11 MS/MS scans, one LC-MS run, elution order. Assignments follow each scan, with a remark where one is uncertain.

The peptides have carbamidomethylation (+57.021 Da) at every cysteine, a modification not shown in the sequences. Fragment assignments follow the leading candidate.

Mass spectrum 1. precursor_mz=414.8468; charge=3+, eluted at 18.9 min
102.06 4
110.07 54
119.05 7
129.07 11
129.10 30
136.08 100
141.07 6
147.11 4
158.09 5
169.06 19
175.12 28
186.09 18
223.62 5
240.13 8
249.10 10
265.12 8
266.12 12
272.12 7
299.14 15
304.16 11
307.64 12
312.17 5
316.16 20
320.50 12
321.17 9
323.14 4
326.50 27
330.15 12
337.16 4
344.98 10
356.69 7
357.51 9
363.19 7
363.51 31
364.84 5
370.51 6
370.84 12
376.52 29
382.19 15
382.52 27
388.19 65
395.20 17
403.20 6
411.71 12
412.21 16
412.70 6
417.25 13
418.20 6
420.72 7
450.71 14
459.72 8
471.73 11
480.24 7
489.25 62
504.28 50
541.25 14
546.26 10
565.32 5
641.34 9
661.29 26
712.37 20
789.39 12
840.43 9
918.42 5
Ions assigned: no assignments
Possible identities: no peptide assigned

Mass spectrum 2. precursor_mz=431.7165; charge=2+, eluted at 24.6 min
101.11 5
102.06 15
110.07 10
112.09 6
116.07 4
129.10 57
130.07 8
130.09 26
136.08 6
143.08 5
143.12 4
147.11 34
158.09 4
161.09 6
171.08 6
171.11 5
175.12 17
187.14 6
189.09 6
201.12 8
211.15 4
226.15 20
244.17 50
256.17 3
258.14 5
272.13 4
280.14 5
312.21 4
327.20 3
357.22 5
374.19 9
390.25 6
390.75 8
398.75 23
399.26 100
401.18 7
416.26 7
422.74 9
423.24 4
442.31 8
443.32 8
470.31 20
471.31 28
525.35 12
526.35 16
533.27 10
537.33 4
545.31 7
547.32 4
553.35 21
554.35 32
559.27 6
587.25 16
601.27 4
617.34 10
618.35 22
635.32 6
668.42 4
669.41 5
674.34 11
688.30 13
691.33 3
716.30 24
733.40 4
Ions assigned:
175.12,y1 +R
416.26,y4 +GIA
545.31,y5 +E
674.34,y6 +E
189.09,b2 +ST
158.09,y1-17
171.08,b2-18
161.09,a2
102.06,imm E
112.09,imm R-17
Possible identities:
* STEEGIAR (prob. 0.75)

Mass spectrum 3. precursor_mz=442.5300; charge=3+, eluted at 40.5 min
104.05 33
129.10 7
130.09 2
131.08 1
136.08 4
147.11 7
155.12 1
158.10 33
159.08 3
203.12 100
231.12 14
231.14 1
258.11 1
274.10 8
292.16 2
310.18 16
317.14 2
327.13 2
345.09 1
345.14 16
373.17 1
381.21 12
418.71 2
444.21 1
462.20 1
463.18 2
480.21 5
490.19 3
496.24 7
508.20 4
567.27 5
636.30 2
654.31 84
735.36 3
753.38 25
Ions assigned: no assignments
Possible identities: not identified
Some peaks fit a peptide that may have been co-isolated: MVSADAYK [z=2] - y1 147.11, b2 231.12, y2 310.18, y3 381.21, y4 496.24, y5 567.27, y6 654.31, y7 753.38

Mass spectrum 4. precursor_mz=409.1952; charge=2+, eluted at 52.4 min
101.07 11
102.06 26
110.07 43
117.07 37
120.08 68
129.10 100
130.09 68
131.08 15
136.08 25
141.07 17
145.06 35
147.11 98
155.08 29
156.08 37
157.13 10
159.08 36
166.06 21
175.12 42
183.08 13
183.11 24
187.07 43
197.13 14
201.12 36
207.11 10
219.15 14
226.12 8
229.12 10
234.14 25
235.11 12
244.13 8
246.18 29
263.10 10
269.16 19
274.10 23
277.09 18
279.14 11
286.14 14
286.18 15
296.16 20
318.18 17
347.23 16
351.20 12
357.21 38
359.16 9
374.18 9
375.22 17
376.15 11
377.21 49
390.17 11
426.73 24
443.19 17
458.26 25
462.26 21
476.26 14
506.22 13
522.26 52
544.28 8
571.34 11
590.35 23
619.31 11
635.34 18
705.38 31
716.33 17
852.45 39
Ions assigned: no assignments
Possible identities: unidentified
Some peaks fit a peptide that may have been co-isolated: SGEVFDKDLSK [z=3] - b2 145.06, y1 147.11, y2 234.14, b3 274.10, y3 347.23, y4 462.26, y5 590.35, y6 705.38, y7 852.45

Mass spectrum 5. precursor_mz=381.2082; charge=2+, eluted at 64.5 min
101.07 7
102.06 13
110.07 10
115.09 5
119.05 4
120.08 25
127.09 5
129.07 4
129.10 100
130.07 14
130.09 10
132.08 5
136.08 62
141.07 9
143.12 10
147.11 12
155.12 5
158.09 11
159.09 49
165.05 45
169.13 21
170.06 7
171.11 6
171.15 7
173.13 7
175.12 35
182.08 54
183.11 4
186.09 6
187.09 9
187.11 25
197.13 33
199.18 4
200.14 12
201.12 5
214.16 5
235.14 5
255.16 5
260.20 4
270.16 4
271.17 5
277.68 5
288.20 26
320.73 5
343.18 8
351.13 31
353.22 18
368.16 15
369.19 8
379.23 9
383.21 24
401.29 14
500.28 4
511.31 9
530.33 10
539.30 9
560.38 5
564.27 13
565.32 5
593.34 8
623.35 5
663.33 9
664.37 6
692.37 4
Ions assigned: no assignments
Possible identities: no confident match

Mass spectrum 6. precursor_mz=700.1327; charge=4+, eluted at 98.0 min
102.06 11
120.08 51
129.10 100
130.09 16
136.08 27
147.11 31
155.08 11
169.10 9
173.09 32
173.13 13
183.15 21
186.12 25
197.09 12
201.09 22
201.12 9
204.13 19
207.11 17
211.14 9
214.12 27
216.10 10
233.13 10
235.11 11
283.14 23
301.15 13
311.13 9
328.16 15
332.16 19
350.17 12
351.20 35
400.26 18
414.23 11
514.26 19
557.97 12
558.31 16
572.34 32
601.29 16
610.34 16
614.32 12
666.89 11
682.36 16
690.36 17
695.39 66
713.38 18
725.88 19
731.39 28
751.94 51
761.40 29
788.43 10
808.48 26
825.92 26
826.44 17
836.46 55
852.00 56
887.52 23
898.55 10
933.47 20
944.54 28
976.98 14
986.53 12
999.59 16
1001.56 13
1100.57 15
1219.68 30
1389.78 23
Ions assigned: no assignments
Possible identities: none found
Some peaks fit a peptide that may have been co-isolated: VNNASLIGLGYTQTLRPGVK [z=3] - y1 147.11, b2 214.12, b3 328.16, y4 400.26, y9 999.59, y11 1219.68, y13 1389.78

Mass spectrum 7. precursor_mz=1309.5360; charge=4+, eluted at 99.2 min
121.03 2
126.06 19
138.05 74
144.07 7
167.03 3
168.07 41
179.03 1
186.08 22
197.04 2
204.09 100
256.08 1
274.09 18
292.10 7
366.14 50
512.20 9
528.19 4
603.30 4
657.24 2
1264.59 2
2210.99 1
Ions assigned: no assignments
Possible identities: unassigned

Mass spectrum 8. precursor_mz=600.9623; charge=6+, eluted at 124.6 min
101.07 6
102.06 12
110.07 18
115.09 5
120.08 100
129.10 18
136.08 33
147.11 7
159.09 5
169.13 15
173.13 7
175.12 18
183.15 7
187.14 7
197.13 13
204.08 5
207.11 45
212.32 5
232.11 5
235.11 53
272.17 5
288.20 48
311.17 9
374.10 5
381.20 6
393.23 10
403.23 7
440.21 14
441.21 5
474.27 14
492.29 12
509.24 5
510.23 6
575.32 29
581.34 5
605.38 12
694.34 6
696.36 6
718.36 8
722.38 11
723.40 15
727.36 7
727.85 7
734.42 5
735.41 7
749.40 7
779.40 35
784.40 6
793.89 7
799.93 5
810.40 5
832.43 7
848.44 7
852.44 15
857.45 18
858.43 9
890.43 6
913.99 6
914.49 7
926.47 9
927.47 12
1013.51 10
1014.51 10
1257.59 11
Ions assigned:
175.12,y1 +R
393.23,y3 +FA
492.29,y4 +V
605.38,y5 +I
734.42,y6 +E
735.41,y12(2+)
799.93,y13(2+) +E
857.45,y14(2+) +D
913.99,y15(2+) +L
1257.59,b22(2+)
848.44,y14-18(2+)
204.08,a2
101.07,imm Q
102.06,imm E
110.07,imm H
120.08,imm F
914.49,y15(2+) 13C
Possible identities:
* ACVVHGSDLKDM[+15.9949]TSEQLDEILRDHTEIVFAR (prob. 0.90)
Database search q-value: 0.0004; Organism: Mus musculus

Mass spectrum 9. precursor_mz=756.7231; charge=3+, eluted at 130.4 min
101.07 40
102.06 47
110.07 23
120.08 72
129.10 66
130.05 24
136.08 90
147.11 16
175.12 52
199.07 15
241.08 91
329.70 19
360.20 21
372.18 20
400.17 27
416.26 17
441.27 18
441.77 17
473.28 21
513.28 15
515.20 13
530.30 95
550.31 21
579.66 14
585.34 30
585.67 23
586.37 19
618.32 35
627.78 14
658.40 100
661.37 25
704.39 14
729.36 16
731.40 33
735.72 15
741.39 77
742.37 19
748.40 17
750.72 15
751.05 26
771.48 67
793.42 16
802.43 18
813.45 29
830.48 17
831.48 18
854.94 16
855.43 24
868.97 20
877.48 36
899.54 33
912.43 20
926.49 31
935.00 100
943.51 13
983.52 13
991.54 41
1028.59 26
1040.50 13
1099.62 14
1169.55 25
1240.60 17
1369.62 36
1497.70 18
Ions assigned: no assignments
Possible identities: unassigned

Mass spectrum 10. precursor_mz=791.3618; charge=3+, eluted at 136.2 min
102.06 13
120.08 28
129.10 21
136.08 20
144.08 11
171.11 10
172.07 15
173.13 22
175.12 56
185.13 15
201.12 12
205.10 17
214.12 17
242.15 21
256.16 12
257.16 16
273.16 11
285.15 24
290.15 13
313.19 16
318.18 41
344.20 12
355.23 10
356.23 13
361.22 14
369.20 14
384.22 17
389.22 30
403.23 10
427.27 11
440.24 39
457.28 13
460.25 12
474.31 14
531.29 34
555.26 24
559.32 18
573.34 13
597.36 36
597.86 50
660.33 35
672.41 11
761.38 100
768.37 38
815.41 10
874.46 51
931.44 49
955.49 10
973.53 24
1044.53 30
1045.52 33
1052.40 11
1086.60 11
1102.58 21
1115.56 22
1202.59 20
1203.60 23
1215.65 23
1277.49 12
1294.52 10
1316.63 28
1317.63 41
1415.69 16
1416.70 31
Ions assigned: no assignments
Possible identities: no peptide assigned
Some peaks fit a peptide that may have been co-isolated: FGLALAVAGGVVNSALYNVDAGHR [z=3] - y1 175.12, b2 205.10, b3 318.18, y3 369.20, b4 389.22, y4 440.24, y5 555.26, b6 573.34, b7 672.41, y7 768.37, y8 931.44, y9 1044.53, y10 1115.56, y11 1202.59, y12 1316.63

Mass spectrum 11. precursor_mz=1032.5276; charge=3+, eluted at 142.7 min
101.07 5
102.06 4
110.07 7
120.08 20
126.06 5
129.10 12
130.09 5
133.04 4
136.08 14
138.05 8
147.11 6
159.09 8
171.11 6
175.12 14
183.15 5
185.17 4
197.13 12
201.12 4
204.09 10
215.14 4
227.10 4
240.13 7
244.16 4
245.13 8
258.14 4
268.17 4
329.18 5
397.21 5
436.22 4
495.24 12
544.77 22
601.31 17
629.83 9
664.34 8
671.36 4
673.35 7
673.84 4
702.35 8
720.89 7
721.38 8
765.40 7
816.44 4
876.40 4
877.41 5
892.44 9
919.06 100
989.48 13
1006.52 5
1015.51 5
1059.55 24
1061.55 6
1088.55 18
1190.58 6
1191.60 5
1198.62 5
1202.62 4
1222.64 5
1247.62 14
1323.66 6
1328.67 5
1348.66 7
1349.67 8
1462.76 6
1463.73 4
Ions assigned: no assignments
Possible identities: not identified

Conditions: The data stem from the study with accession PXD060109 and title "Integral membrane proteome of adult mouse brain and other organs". Organism of origin: Mus musculus. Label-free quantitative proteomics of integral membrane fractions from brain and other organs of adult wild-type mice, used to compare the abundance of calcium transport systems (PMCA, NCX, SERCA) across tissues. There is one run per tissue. Sample details: genotype: wild type; material: forebrain; extract: integral membrane fraction (carbonate-extracted); time: adult. Proteolysis was carried out with trypsin.